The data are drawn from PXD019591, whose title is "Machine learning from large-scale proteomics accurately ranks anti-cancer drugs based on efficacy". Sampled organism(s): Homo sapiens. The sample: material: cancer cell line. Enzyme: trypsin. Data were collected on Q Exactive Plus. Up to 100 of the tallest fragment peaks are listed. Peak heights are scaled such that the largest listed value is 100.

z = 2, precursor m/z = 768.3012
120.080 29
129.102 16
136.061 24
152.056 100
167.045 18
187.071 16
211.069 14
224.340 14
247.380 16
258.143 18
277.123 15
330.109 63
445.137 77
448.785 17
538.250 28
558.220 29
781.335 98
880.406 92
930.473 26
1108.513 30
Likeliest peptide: S[Phospho]MEDLVNEFDEK (fairly confident)
Elemental formula: C61H95N14O28PS | Error: -1.3 ppm | Share of listed intensity explained: 65% | Cleavages seen: 4 of 11 | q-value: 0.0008
Peak assignments: 120.080: immonium F; 129.102: y1-H2O; 258.143: y2-H2O; 330.109: b3-H3PO4; 445.137: b4-H3PO4; 538.250: y4; 558.220: b5-H3PO4; 781.335: y6; 880.406: y7; 1108.513: y9